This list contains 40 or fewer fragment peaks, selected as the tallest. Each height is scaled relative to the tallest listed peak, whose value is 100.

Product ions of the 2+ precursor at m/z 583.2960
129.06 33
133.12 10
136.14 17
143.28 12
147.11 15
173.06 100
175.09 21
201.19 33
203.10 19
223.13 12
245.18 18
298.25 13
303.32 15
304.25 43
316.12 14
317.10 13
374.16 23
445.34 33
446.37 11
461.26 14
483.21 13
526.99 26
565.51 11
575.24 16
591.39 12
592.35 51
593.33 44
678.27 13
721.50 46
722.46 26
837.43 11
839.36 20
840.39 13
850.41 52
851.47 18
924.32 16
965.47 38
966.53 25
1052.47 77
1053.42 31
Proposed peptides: {"ISDEEFAARK": 0.99}
Modifications: none; Chemical formula: C50H80N14O18; Monoisotopic mass: 1164.5775 Da; Matched intensity: 66%; Cleavages seen: 8 of 9; From protein: Dihydroxy-acid dehydratase (ilvD, A0AAC9D341); Position in protein: 515-524; Precursor neutral mass: 1164.577 Da; Residues the ladder does not order: F6-A7
Peaks accounted for:
129.06 33 y(1)-H2O
133.12 10 ?
136.14 17 ?
143.28 12 ?
147.11 15 y(1)
173.06 100 a(2)
175.09 21 ?
201.19 33 b(2)
203.10 19 ?
223.13 12 ?
245.18 18 ?
298.25 13 b(3)-H2O
303.32 15 y(2)
304.25 43 ?
316.12 14 b(3)
317.10 13 ?
374.16 23 y(3)
445.34 33 y(4) or b(4)
446.37 11 ?
461.26 14 ?
483.21 13 y(8)++
526.99 26 y(9)++
565.51 11 ?
575.24 16 ?
591.39 12 ?
592.35 51 y(5)
593.33 44 ?
678.27 13 ?
721.50 46 y(6)
722.46 26 y(6) M+1
837.43 11 ?
839.36 20 ?
840.39 13 ?
850.41 52 y(7)
851.47 18 y(7) M+1
924.32 16 ?
965.47 38 y(8)
966.53 25 y(8) M+1
1052.47 77 y(9)
1053.42 31 y(9) M+1

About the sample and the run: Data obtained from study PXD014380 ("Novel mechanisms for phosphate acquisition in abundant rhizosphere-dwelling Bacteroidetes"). The sample analysed here came from Flavobacterium sp. 316. The sample: strain: DSM2064 (UW101); treatment: phosphate replete; dose: 1.4 mM KH2PO4; medium: Minimal A medium with glucose. Proteins were digested with trypsin. Tandem mass spectra were obtained on Orbitrap Fusion ETD. Fragment m/z values are accurate only to about 0.5.